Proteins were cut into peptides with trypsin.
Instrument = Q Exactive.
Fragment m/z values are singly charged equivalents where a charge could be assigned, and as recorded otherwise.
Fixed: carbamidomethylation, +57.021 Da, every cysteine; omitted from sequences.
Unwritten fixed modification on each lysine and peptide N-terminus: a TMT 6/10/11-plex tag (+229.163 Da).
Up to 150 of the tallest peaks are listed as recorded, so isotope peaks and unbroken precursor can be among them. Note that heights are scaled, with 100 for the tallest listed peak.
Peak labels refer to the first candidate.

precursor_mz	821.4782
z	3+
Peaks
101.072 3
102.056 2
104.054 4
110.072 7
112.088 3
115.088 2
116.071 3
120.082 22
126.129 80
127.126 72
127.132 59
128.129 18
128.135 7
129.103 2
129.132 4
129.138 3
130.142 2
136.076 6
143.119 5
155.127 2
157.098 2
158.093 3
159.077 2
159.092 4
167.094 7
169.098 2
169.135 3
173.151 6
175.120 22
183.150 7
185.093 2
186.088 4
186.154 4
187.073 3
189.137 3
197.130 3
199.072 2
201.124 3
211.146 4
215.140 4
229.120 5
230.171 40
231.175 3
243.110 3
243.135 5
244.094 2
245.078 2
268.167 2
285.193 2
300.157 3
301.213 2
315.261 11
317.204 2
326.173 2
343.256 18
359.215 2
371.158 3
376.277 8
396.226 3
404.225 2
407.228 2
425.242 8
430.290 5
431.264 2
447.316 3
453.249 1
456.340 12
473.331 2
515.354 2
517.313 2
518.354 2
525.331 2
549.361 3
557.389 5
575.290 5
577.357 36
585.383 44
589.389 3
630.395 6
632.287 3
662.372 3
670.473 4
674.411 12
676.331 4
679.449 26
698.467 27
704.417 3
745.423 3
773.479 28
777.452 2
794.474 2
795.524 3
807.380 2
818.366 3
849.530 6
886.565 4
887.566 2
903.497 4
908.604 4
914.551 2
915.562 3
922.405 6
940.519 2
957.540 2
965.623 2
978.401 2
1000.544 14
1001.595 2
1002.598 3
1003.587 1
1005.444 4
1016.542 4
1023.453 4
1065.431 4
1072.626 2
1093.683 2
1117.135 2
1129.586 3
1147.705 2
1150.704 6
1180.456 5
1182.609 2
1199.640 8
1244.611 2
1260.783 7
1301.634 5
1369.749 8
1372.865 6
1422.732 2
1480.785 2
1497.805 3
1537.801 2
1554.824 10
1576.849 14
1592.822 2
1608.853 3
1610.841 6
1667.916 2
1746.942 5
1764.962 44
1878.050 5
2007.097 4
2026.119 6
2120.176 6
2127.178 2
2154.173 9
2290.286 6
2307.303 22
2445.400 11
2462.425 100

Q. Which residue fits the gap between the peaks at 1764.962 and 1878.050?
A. Gap of 113.088 observed, consistent with residue mass 113.084 for leucine or isoleucine (L/I).

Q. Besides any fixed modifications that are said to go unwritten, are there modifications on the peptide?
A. No, none.

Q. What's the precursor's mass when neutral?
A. Take the m/z, subtract 1.00728, multiply what remains by 3, and you get 2461.413 Da.

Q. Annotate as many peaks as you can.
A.
101.072,immonium Q
102.056,immonium E
112.088,immonium R-NH3
120.082,immonium F
126.129,tag reporter
127.126,tag reporter
127.132,tag reporter
128.129,tag reporter
128.135,tag reporter
129.132,tag reporter
129.138,tag reporter
130.142,tag reporter
136.076,immonium Y
158.093,y1-NH3
175.120,y1
230.171,cleaved tag
231.175,cleaved tag isotope
243.110,int GQG
268.167,int PLG
315.261,a1
343.256,b1
396.226,int PLGQ
453.249,int PLGQG
456.340,b2
515.354,y2-NH3
557.389,a3
585.383,b3
670.473,a4
679.449,y3
698.467,b4
777.452,y4-NH3
794.474,y4
795.524,b5
908.604,b6
940.519,y5-NH3
957.540,y5
965.623,b7
1093.683,b8
1150.704,b9
1182.609,y7-NH3
1199.640,y7
1369.749,y9
1480.785,y10-NH3
1497.805,y10
1537.801,y11-NH3
1554.824,y11
1667.916,y12
1746.942,y13-H2O
1764.962,y13
1878.050,y14
2007.097,y15
2120.176,y16
2462.425,p

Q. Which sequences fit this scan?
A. LLEIPLGQGINQYDFKR
Confidence in the match: 99%

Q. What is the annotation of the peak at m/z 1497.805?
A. The signal at m/z 1497.805 corresponds to y10, namely the last 10 residues (QGINQYDFKR), charge 1+.

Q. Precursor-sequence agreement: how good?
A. Against the calculated m/z of 821.4772, the error is +1.2 ppm.